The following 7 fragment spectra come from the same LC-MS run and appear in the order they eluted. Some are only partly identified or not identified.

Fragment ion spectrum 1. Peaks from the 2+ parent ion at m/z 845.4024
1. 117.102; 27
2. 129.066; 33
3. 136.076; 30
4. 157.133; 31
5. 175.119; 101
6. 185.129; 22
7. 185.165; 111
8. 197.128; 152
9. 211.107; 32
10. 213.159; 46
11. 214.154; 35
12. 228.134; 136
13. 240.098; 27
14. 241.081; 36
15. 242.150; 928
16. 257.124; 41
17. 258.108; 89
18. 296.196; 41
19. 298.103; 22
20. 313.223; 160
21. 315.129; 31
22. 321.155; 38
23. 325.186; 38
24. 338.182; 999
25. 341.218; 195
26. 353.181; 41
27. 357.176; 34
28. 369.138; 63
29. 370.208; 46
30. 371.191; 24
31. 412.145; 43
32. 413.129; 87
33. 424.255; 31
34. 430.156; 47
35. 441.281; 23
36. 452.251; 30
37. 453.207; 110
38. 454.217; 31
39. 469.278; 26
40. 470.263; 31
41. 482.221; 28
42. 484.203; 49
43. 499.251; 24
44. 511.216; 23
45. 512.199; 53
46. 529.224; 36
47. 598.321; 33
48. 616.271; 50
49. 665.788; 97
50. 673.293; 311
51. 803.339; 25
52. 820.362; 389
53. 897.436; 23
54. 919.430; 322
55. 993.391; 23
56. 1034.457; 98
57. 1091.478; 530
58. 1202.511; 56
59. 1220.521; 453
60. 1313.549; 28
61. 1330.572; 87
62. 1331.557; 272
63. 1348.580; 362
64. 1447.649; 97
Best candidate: GALVQEGDVFGYDYR selected as M+1, 0.99
Fragment annotation: 129.066 is b2, 136.076 is immonium Y, 157.133 is AL-CO internal, 175.119 is y1, 185.129 is AL internal, 185.165 is LV-CO internal, 213.159 is LV internal, 214.154 is a3, 228.134 is VQ internal, 240.098 is QE-H2O internal, 242.150 is b3, 258.108 is QE internal, 313.223 is a4, 315.129 is QEG internal, 321.155 is y2-NH3, 338.182 is y2, 341.218 is b4, 357.176 is VQE internal, 430.156 is QEGD internal, 441.281 is a5, 452.251 is b5-NH3, 453.207 is y3, 469.278 is b5, 470.263 is LVQE internal, 598.321 is b6, 616.271 is y4, 665.788 is y11-H2O 2+, 673.293 is y5, 803.339 is y6-NH3, 820.362 is y6, 919.430 is y7, 1034.457 is y8, 1091.478 is y9, 1202.511 is y10-H2O, 1220.521 is y10, 1330.572 is y11-H2O, 1331.557 is y11-NH3, 1348.580 is y11, 1447.649 is y12

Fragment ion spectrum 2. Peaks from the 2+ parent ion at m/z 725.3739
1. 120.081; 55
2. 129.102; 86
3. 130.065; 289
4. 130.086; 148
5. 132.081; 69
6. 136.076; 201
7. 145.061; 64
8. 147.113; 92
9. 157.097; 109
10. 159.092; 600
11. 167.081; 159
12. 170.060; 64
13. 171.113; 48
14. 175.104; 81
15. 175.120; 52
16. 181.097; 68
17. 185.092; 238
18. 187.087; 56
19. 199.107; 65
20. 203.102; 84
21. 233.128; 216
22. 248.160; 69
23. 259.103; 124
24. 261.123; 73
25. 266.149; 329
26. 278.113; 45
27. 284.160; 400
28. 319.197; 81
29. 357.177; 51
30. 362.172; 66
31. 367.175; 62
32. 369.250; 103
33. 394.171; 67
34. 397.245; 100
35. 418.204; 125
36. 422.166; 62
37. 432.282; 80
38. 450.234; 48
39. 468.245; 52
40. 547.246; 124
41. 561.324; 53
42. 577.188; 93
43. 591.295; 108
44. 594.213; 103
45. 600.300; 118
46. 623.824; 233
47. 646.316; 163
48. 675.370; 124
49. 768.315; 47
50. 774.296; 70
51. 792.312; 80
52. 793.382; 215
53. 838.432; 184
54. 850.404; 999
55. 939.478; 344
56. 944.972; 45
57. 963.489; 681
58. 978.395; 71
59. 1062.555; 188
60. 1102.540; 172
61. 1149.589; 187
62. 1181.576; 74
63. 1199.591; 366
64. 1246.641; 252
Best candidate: TTPSVIGFVEGGER selected as M+1, 0.99
Fragment annotation: 120.081 is immonium F, 175.120 is y1, 185.092 is b2-H2O, 203.102 is b2, 266.149 is PSV-H2O internal, 284.160 is PSV internal, 397.245 is PSVI internal, 418.204 is y4, 468.245 is b5-H2O, 547.246 is y5, 623.824 is y12 2+, 646.316 is y6, 793.382 is y7, 850.404 is y8, 963.489 is y9, 1062.555 is y10, 1149.589 is y11, 1246.641 is y12

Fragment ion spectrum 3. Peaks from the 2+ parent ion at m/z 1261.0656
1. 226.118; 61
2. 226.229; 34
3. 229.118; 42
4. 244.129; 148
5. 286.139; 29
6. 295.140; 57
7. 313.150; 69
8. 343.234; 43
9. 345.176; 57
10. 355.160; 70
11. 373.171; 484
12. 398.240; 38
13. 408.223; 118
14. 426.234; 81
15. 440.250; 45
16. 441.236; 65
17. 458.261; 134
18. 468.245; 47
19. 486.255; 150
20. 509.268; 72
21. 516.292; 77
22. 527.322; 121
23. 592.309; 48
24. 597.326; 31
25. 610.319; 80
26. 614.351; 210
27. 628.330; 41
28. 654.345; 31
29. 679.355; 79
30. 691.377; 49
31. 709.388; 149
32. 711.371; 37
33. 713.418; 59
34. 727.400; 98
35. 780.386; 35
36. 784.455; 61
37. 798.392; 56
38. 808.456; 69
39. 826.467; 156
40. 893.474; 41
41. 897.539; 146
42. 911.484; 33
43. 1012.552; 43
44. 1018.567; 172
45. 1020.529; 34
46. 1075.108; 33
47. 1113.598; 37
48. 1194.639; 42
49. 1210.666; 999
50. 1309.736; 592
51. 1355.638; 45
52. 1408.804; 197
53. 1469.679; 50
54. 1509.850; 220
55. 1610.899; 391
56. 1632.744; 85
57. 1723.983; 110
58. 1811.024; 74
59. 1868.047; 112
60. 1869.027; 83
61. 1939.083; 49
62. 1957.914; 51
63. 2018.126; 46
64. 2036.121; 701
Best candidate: YDGLDPEVYNGYDNNIYPRPF, 0.85 / other, 0.15
Fragment annotation: 516.292 is y4, 679.355 is y5, 1020.529 is y8, 1355.638 is y11, 1469.679 is y12, 1632.744 is y13, 1957.914 is y16

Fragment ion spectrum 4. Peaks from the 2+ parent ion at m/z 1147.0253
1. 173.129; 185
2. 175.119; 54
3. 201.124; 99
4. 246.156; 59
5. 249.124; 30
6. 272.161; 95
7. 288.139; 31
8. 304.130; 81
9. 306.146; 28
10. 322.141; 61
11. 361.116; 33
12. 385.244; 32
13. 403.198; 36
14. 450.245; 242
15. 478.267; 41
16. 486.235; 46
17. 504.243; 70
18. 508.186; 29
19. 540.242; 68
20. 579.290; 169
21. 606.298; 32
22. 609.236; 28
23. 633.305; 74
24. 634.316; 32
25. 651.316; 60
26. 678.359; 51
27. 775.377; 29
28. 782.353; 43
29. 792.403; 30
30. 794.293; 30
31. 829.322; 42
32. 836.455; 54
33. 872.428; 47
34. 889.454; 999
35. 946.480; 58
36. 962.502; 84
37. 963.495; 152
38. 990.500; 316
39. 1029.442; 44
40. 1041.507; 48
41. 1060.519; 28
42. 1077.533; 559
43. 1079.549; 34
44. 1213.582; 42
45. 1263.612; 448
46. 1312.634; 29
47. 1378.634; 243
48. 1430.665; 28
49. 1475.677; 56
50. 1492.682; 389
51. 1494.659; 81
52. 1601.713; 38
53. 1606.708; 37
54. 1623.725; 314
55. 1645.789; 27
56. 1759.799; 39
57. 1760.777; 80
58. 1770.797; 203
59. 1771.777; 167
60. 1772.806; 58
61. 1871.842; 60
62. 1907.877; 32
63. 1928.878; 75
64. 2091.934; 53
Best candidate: TVYGTFMNDWSTPNVEGFAR selected as M+1, 0.99
Fragment annotation: 173.129 is a2, 175.119 is y1, 201.124 is b2, 246.156 is y2, 249.124 is TF internal, 304.130 is YGT-H2O internal, 306.146 is GTF internal, 322.141 is YGT internal, 361.116 is MND internal, 403.198 is b4-H2O, 450.245 is y4, 504.243 is b5-H2O, 508.186 is FMND internal, 579.290 is y5, 651.316 is b6-H2O, 678.359 is y6, 775.377 is y7-NH3, 782.353 is b7-H2O, 792.403 is y7, 872.428 is y8-NH3, 889.454 is y8, 990.500 is y9, 1029.442 is b9, 1077.533 is y10, 1263.612 is y11, 1378.634 is y12, 1492.682 is y13, 1606.708 is y14-NH3, 1623.725 is y14, 1770.797 is y15, 1871.842 is y16, 1928.878 is y17, 2091.934 is y18

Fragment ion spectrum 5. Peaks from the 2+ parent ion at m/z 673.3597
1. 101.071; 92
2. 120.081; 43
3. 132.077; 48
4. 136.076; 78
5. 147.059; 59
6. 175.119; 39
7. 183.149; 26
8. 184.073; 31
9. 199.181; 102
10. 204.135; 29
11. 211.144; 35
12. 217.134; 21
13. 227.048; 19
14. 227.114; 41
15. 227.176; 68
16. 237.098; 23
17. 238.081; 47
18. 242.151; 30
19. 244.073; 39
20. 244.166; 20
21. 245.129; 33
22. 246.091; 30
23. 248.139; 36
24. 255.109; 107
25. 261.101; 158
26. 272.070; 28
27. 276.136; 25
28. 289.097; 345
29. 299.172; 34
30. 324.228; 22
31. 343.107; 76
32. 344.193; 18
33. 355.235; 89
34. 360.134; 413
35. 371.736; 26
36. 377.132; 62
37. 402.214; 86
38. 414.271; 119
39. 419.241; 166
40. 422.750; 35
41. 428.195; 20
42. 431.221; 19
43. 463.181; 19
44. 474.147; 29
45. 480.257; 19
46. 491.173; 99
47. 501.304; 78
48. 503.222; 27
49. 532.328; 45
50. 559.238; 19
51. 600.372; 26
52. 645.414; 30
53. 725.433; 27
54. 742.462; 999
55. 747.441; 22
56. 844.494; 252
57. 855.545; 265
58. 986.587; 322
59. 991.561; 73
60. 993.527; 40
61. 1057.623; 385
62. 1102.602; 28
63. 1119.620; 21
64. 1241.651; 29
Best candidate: NC[Propionamide]AMLPLLPFR, 0.75 / other, 0.25
Fragment annotation: 120.081 is immonium F, 175.119 is y1, 183.149 is LP-CO internal, 199.181 is LL-CO internal, 211.144 is LP internal, 217.134 is PF-CO internal, 227.176 is LL internal, 245.129 is PF internal, 246.091 is C[Propionamide]A internal, 261.101 is a2, 272.070 is b2-NH3, 289.097 is b2, 324.228 is LPL internal, 343.107 is b3-NH3, 360.134 is b3, 371.736 is y6 2+, 377.132 is C[Propionamide]AM internal, 402.214 is y3-NH3, 419.241 is y3, 463.181 is a4, 474.147 is b4-NH3, 491.173 is b4, 532.328 is y4, 645.414 is y5, 725.433 is y6-NH3, 742.462 is y6, 855.545 is y7, 986.587 is y8, 1057.623 is y9

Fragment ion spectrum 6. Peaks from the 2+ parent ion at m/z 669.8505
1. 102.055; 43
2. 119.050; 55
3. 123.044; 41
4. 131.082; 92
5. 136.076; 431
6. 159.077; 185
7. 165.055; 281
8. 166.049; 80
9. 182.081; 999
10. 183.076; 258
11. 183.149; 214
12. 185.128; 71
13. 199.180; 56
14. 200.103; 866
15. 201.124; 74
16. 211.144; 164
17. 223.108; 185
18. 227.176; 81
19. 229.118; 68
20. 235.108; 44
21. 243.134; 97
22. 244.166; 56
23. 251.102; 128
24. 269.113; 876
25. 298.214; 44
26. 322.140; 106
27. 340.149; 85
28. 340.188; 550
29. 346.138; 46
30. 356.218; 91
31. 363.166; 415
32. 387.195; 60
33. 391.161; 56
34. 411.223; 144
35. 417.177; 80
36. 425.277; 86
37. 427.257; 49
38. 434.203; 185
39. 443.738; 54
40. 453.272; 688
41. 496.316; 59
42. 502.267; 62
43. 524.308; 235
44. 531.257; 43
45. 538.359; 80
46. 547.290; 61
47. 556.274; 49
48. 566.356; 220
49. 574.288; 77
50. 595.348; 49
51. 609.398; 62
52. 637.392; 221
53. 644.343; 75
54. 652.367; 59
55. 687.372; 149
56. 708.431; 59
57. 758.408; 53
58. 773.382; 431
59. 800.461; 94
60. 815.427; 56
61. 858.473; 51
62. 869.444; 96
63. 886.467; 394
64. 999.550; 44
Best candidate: AQYAPIELIASY, 0.99
Fragment annotation: 102.055 is immonium E, 131.082 is AS-CO internal, 136.076 is immonium Y, 159.077 is AS internal, 182.081 is y1, 183.076 is b2-NH3, 183.149 is PI-CO internal, 185.128 is IA internal, 199.180 is LI-CO internal, 200.103 is b2, 211.144 is PI internal, 227.176 is LI internal, 235.108 is YA internal, 243.134 is IE internal, 251.102 is y2-H2O, 269.113 is y2, 298.214 is LIA internal, 322.140 is y3-H2O, 340.149 is y3, 340.188 is PIE internal, 346.138 is b3-NH3, 356.218 is IEL internal, 363.166 is b3, 411.223 is APIE internal, 417.177 is b4-NH3, 427.257 is ELIA internal, 434.203 is b4, 453.272 is PIEL internal, 531.257 is b5, 566.356 is PIELI internal, 637.392 is PIELIA internal, 644.343 is b6, 773.382 is b7, 858.473 is a8, 869.444 is b8-NH3, 886.467 is b8, 999.550 is b9

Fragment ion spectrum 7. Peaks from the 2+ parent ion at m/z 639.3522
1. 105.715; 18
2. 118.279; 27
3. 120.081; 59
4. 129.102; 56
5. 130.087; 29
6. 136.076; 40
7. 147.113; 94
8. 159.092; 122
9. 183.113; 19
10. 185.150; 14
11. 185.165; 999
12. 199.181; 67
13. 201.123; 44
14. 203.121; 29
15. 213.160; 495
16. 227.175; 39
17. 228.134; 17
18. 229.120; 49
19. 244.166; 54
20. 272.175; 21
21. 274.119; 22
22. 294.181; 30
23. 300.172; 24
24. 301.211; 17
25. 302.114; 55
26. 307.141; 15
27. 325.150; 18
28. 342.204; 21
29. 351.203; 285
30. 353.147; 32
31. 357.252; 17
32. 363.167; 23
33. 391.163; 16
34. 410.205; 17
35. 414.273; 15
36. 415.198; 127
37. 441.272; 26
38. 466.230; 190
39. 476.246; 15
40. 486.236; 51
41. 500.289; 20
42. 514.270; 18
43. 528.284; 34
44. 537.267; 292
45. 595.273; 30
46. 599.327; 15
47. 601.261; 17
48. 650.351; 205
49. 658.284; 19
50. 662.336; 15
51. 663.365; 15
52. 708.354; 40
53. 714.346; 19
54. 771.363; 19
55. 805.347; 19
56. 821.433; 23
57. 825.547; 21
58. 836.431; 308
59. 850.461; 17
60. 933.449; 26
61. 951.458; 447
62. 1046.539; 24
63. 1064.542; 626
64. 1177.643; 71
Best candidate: VIIDWLADGFK selected as M+1, 0.99
Fragment annotation: 120.081 is immonium F, 129.102 is y1-H2O, 130.087 is y1-NH3, 147.113 is y1, 159.092 is immonium W, 185.165 is a2, 199.181 is II-CO internal, 201.123 is ID-CO internal, 213.160 is b2, 227.175 is II internal, 229.120 is ID internal, 272.175 is WL-CO internal, 274.119 is DW-CO internal, 294.181 is y2, 300.172 is WL internal, 302.114 is DW internal, 342.204 is IID internal, 351.203 is y3, 391.163 is ADGF internal, 410.205 is y7-NH3 2+, 415.198 is IDW internal, 441.272 is b4, 466.230 is y4, 486.236 is DWLA internal, 528.284 is IIDW internal, 537.267 is y5, 650.351 is y6, 836.431 is y7, 933.449 is y8-H2O, 951.458 is y8, 1046.539 is y9-H2O, 1064.542 is y9

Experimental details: Species sampled: Segatella baroniae B14. Prevotella bryantii B14 was grown anaerobically with or without monensin (ethanol vehicle control) and sampled over 72 h for label-free proteomics. The design compares monensin-treated and control cultures across time points, with triplicate cultures. Digestion enzyme: trypsin. Mass spectrometer: Q Exactive HF. Fragmentation method: HCD.